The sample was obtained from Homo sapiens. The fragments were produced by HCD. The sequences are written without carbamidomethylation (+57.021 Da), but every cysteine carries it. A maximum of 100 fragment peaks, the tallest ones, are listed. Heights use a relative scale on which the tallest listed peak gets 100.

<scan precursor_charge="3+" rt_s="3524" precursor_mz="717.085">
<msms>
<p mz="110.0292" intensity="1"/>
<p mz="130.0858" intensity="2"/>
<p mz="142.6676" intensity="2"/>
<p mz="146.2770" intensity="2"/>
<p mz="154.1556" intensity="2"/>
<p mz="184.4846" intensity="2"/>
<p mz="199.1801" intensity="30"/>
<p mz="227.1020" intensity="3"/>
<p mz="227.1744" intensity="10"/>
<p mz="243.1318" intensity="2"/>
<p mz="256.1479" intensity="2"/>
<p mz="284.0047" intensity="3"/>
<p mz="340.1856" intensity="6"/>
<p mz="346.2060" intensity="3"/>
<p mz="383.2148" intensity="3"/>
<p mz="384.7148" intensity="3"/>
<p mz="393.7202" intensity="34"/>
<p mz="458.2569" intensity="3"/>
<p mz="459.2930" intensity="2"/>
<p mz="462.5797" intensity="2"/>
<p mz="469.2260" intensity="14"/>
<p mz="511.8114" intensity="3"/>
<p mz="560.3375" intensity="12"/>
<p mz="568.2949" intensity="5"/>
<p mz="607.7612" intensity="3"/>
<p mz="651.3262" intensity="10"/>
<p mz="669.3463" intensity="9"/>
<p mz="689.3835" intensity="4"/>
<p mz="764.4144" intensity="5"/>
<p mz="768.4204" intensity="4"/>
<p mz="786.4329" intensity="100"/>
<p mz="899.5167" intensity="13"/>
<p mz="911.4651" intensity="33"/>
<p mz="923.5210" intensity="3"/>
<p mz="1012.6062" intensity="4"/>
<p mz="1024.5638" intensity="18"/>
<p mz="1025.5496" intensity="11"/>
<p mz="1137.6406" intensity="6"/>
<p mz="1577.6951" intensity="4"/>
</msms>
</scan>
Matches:
1) IIPLEEVTLELLPETLQAK: 90%
Formula: C99H169N21O31 | Cleavages seen: 8 of 18 | Protein match: Pleckstrin homology domain-containing family F member 1 (PLEKHF1, Q96S99) | Species: Homo sapiens | Order taken from the database: P3-E10, Q17-K19
Peaks accounted for: {"y1-17": 130.0858, "a2": 199.1801, "PE internal": 227.1020, "b2": 227.1744, "LE internal": 243.1318, "PLE internal": 340.1856, "y3": 346.2060, "y7-18^2+": 384.7148, "y7^2+": 393.7202, "y4": 459.2930, "PLEE internal": 469.2260, "y5": 560.3375, "PLEEV internal": 568.2949, "PLEEVT internal": 669.3463, "y6": 689.3835, "y7-18": 768.4204, "y7": 786.4329, "y8": 899.5167, "y9": 1012.6062, "b10": 1137.6406}